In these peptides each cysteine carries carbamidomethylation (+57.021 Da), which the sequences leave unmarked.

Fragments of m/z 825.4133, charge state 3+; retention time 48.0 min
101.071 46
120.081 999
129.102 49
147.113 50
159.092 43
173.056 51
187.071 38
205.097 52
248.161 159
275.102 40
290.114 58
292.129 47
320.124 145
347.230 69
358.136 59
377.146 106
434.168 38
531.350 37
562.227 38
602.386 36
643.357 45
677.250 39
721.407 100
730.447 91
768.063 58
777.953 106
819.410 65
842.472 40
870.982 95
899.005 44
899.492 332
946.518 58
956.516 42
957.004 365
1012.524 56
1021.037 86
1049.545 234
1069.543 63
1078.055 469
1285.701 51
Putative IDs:
- DGFGGQDGGELRPLQ[Deamidated]SEGAAALVTK [0.99]
Mods: deamidation on Q15 | Error: +3.9 ppm | Precursor neutral mass: 2473.218 Da
Fragment ions: 120.081 -> immonium F, 1078.055 -> y22²⁺, 957.004 -> y19²⁺, 899.492 -> y18²⁺, 1049.545 -> y21²⁺, 248.161 -> y2, 320.124 -> b3, 777.953 -> y15²⁺, 377.146 -> b4, 721.407 -> y14²⁺, 870.982 -> y17²⁺, 730.447 -> y8, 1021.037 -> y20²⁺, 347.230 -> y3, 819.410 -> p-H2O³⁺, 1069.543 -> y22-NH3²⁺, 358.136 -> GGQD internal, 946.518 -> y10, 768.063 -> y23³⁺, 1012.524 -> y20-NH3²⁺, 205.097 -> GF internal, 173.056 -> b2, 1285.701 -> y13, 147.113 -> y1, 129.102 -> y1-H2O, 292.129 -> a3, 101.071 -> immonium Q, 643.357 -> y13²⁺, 842.472 -> y16²⁺, 677.250 -> b7, 434.168 -> b5, 562.227 -> b6, 187.071 -> GE internal, 531.350 -> y5, 602.386 -> y6

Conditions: organism=Homo sapiens. Sample conditions: strain: HEK293T; medium: DMEM with 10% fetal calf serum and 2 mM glutamine; method: Q Exactive, HCD, label-free. Proteins were digested with trypsin. Fragmentation used: HCD.